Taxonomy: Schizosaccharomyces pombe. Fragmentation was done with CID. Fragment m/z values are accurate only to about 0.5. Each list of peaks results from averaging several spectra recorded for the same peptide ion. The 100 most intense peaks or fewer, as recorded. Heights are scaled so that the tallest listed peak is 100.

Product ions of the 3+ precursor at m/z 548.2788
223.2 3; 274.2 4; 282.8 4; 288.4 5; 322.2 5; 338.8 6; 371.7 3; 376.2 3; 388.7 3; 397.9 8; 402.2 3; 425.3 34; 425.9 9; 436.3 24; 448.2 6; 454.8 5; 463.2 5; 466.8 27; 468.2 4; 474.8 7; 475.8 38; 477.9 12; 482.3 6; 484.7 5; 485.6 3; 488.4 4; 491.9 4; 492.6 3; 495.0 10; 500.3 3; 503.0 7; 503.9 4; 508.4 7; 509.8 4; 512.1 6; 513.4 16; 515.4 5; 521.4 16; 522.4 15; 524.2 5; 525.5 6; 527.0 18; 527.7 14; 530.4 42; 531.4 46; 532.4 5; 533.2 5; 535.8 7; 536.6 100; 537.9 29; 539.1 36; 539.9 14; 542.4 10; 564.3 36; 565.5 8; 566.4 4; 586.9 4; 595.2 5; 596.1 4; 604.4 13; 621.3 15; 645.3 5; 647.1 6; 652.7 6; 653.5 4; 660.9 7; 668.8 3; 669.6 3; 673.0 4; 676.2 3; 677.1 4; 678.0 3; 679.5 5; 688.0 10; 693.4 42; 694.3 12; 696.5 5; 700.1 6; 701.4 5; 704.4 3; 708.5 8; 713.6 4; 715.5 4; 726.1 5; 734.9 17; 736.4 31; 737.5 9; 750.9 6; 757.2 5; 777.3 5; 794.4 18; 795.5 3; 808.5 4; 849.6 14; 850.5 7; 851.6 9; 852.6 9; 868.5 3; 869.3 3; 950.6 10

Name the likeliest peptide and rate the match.
HISGLIDLTEQNM[Oxidation]R, 99%

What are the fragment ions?
322.2 -> y2; 425.3 -> b8(2+); 436.3 -> y3; 466.8 -> b9-H2O(2+); 475.8 -> b9(2+); 508.4 -> b5; 531.4 -> b10-H2O(2+); 542.4 -> precursor-H2O(3+); 564.3 -> y4; 604.4 -> b11(2+); 621.3 -> b6; 688.0 -> y12-H2O(2+); 693.4 -> y5; 694.3 -> y5 M+1; 734.9 -> b13(2+); 736.4 -> b7; 737.5 -> b7 M+1; 794.4 -> y6; 795.5 -> y6 M+1; 849.6 -> b8; 850.5 -> b8 M+1; 950.6 -> b9

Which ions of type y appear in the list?
y2, y3, y4, y5 and y6.

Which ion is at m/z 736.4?
The peak at m/z 736.4 comes from b7, that is, the first 7 residues (HISGLID), charge 1+.

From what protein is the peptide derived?
Vacuolar protein sorting-associated protein 35 (vps35, O74552), residues 764 to 777.